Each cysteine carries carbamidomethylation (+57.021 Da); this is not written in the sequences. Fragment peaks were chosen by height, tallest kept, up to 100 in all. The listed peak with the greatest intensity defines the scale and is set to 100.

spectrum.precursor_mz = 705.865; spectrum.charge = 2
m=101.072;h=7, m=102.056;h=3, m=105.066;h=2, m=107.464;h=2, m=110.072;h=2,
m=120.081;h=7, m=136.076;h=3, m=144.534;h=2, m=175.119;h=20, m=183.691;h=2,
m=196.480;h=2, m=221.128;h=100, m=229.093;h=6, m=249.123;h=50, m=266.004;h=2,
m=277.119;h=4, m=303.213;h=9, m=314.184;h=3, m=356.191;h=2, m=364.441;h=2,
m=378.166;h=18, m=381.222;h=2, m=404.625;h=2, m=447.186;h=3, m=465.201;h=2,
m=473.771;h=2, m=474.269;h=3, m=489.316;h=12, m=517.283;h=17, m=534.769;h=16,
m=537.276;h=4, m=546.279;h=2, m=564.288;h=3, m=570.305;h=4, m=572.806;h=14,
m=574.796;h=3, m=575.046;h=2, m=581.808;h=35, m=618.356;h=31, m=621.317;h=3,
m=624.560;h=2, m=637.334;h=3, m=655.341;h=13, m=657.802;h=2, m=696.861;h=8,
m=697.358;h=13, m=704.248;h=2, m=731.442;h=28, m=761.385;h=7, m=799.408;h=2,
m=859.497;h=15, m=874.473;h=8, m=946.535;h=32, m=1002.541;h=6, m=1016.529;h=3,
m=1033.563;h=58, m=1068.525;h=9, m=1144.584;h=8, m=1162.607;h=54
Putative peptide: TFESSQIESVKR (99%)
Modified residues: none; Calculated monoisotopic mass: 1409.7151 Da; Bonds covered: 10 of 11; Protein match: Zinc finger CCCH domain-containing protein 13 (ZC3H13, Q5T200); Residues: 1378-1389; Species: Homo sapiens; Residues whose order the peaks leave open: S9-V10
Peak labels: imm Q 101.072; imm E 102.056; imm F 120.081; y1 175.119; a2 221.128; b2 249.123; internal-FE 277.119; y2 303.213; b3 378.166; b4-18 447.186; b4 465.201; y8(2+) 473.771; y4 489.316; y9(2+) 517.283; y10-18(2+) 572.806; y10(2+) 581.808; y5 618.356; y11(2+) 655.341; precursor-18(2+) 696.861; precursor-17(2+) 697.358; y6 731.442; y7 859.497; y8 946.535; y9-17 1016.529; y9 1033.563; y10-18 1144.584; y10 1162.607

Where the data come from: The biological material was derived from Homo sapiens. Conditions of this sample: strain: HEK293T; material: cells. The digestion used trypsin. The spectra were recorded with HCD fragmentation.